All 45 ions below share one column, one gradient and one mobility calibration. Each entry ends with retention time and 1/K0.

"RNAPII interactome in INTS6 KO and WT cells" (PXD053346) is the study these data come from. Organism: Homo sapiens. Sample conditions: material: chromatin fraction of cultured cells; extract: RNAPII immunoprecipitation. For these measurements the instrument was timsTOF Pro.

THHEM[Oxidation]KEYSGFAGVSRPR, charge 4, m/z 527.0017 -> 1/K0 0.813, RT 10.1 min
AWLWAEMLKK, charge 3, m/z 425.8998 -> 1/K0 0.737, RT 34.6 min
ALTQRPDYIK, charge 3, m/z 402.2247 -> 1/K0 0.729, RT 13.1 min
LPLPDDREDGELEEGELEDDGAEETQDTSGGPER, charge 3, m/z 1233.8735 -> 1/K0 1.077, RT 25.9 min
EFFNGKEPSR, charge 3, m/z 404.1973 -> 1/K0 0.723, RT 13.2 min
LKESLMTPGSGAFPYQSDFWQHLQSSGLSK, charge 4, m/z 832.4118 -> 1/K0 1.012, RT 36.0 min
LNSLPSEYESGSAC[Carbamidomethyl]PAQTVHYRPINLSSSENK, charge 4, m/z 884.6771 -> 1/K0 1.030, RT 23.6 min
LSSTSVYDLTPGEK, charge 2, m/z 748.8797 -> 1/K0 0.960, RT 22.4 min
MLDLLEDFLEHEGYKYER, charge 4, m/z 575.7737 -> 1/K0 0.849, RT 42.3 min
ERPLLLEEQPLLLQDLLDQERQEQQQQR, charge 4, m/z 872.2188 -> 1/K0 1.010, RT 41.3 min
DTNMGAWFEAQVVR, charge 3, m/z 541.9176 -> 1/K0 0.805, RT 37.3 min
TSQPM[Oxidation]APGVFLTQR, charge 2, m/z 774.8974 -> 1/K0 0.983, RT 24.5 min
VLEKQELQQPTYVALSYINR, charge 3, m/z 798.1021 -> 1/K0 0.943, RT 31.3 min
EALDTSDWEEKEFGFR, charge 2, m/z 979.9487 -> 1/K0 1.118, RT 30.1 min
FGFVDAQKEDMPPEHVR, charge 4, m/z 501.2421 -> 1/K0 0.813, RT 20.8 min
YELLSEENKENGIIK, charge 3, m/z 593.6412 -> 1/K0 0.831, RT 21.8 min
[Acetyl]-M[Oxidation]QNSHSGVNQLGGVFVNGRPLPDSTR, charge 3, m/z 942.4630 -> 1/K0 1.125, RT 26.6 min
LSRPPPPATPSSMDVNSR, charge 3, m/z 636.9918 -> 1/K0 0.834, RT 15.4 min
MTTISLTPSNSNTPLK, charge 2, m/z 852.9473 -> 1/K0 1.049, RT 25.7 min
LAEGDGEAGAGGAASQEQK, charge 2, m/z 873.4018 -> 1/K0 1.011, RT 8.9 min
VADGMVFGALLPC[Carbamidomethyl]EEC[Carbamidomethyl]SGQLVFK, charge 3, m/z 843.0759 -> 1/K0 1.063, RT 42.3 min
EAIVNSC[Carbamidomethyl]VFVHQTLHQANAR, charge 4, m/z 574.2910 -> 1/K0 0.836, RT 22.1 min
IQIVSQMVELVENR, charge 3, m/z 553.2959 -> 1/K0 0.804, RT 42.0 min
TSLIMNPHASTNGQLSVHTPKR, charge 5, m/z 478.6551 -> 1/K0 0.784, RT 16.3 min
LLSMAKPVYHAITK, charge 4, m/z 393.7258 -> 1/K0 0.747, RT 19.0 min
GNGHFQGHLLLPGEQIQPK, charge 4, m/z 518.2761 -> 1/K0 0.842, RT 21.5 min
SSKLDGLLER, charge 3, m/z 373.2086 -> 1/K0 0.711, RT 19.2 min
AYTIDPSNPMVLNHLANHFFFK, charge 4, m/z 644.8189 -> 1/K0 0.887, RT 37.8 min
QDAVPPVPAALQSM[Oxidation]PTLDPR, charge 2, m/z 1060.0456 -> 1/K0 1.160, RT 30.2 min
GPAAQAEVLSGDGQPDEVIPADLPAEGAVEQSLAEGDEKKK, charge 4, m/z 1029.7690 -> 1/K0 0.965, RT 32.4 min
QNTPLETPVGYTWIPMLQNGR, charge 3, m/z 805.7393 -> 1/K0 0.919, RT 42.0 min
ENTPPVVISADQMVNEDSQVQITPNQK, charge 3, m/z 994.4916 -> 1/K0 1.020, RT 31.7 min
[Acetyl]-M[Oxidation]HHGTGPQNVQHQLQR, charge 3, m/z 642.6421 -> 1/K0 0.823, RT 8.9 min
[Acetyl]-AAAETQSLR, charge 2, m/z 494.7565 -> 1/K0 0.829, RT 15.8 min
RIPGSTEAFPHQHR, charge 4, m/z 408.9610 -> 1/K0 0.706, RT 10.0 min
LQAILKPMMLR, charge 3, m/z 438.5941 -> 1/K0 0.772, RT 27.5 min
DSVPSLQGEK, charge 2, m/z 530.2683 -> 1/K0 0.806, RT 14.5 min
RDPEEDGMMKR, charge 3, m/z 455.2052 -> 1/K0 0.743, RT 7.8 min
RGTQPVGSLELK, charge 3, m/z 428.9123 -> 1/K0 0.762, RT 15.5 min
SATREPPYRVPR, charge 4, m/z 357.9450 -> 1/K0 0.696, RT 10.4 min
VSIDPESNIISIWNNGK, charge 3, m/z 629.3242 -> 1/K0 0.845, RT 38.6 min
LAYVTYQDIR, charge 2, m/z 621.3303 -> 1/K0 0.916, RT 23.7 min
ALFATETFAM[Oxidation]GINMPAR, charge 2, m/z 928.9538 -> 1/K0 1.105, RT 34.6 min
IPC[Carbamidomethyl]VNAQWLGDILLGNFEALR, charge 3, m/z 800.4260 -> 1/K0 1.029, RT 42.9 min
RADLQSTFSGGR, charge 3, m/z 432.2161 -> 1/K0 0.759, RT 14.0 min